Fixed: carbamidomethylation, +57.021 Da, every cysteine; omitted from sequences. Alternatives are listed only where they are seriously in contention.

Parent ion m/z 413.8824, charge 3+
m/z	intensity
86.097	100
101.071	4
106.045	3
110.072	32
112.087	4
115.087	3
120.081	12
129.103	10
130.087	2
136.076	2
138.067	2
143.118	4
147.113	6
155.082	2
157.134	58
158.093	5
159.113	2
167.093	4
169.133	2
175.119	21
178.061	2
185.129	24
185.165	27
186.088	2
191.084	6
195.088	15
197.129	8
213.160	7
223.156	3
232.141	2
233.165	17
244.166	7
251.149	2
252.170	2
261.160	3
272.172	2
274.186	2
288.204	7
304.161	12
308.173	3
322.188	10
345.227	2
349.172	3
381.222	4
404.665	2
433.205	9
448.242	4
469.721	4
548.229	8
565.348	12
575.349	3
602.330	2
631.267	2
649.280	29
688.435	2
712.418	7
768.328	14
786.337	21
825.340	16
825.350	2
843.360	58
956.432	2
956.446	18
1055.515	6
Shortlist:
1. ALVIGHTDEER	99%
Mods: none | Formula: C52H86N16O19 | Monoisotopic mass: 1238.6255 Da | Measured neutral mass: 1238.625 Da | Order not fixed by the main ion series: A1-L2
Labelled peaks: [(86.097, "L/I immonium"), (110.072, "H immonium"), (112.087, "R-NH3 immonium"), (157.134, "a2"), (158.093, "y1-NH3"), (167.093, "int GH-CO"), (175.119, "y1"), (185.129, "b2"), (185.165, "int LV-CO"), (195.088, "int GH"), (213.160, "int LV"), (304.161, "y2"), (308.173, "int IGH"), (433.205, "y3"), (469.721, "y8-H2O(2+)"), (548.229, "y4"), (631.267, "y5-H2O"), (649.280, "y5"), (768.328, "y6-H2O"), (786.337, "y6"), (825.350, "y7-H2O"), (843.360, "y7"), (956.446, "y8"), (1055.515, "y9")]

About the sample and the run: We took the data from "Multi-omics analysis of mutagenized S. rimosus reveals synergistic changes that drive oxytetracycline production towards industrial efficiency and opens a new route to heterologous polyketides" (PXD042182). This one is from Streptomyces rimosus subsp. rimosus. Sample conditions: material: cells. Digestion enzyme: trypsin. Data were collected on Q Exactive HF. Note that fragments of known charge are reported as if singly charged.